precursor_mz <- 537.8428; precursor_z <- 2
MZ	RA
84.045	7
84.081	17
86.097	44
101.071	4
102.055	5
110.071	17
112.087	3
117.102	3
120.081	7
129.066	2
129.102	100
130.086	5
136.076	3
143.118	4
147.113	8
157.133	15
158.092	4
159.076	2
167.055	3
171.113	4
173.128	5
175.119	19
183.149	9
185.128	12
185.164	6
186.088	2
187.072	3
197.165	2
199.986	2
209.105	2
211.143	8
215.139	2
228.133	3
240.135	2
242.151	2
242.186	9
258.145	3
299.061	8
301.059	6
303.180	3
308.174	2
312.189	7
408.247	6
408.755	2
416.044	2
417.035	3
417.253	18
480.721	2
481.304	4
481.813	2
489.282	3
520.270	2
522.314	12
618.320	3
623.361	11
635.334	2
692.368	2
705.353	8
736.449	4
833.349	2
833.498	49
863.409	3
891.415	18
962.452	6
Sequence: IKPLTPLHR (99%)
PTMs: none; Molecular formula: C50H87N15O11; Monoisotopic mass: 1073.6709 Da; Precursor mass error: +0.1 ppm; Matched intensity: 42%; Cleavages seen: 6 of 8; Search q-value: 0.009; Protein: Centrosome-associated protein 350 (CEP350, Q5VT06); Protein positions: 2134-2142; Organism: Homo sapiens; Order not fixed by the main ion series: P6-H8
Identified fragments: imm(K-NH3) at 84.081, imm(L/I) at 86.097, imm(H) at 110.071, imm(R-NH3) at 112.087, y1-NH3 at 158.092, y1 at 175.119, b2 at 242.186, y5-H2O++ at 303.180, PLT internal at 312.189, y7-H2O++ at 408.247, y7++ at 417.253, y8++ at 481.304, y4 at 522.314, y5 at 623.361, y6 at 736.449, y7 at 833.498
Probably co-isolated: LAGESESNLR [z=2] - b2 at 185.128, b3 at 242.151, y5 at 618.320, y6 at 705.353, y8 at 891.415, y9 at 962.452

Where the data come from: The study covers Homo sapiens and Mus musculus. For digestion, trypsin was used. Instrument of acquisition: Q Exactive.